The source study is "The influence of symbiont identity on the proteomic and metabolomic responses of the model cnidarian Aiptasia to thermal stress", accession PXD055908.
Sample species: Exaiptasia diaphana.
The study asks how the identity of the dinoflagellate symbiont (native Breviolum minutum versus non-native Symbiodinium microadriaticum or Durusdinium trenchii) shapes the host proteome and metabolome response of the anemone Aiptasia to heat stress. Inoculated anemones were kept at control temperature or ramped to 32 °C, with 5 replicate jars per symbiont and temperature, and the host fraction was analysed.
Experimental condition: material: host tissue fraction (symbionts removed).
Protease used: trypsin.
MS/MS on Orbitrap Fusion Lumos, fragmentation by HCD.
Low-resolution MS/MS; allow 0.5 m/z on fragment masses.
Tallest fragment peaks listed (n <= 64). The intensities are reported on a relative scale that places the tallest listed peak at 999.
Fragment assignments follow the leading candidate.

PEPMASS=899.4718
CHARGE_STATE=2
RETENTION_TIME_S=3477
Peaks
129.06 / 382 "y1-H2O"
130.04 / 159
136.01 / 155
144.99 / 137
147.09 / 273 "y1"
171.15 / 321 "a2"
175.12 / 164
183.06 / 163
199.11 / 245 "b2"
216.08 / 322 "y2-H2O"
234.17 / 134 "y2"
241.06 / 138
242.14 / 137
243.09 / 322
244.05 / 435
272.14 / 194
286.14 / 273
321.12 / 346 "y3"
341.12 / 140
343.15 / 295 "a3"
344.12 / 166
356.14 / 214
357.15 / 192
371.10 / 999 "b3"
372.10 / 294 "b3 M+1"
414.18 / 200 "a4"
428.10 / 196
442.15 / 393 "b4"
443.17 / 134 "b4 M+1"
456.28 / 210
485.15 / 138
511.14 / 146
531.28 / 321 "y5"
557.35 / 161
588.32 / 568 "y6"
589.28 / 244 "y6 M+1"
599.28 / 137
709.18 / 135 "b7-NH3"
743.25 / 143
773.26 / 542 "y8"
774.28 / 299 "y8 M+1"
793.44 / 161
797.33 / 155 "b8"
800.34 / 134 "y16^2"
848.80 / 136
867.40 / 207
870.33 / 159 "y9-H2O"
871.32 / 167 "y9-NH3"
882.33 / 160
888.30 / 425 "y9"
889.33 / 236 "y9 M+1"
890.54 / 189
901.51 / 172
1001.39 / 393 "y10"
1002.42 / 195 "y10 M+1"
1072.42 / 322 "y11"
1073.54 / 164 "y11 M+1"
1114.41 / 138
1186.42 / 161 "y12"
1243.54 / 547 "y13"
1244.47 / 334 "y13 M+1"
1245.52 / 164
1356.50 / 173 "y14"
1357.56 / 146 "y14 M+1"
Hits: {"VVD[Carbamidomethyl]ALGNAIDGQGPISSK": "75%"}
Precursor neutral mass: 1796.929 Da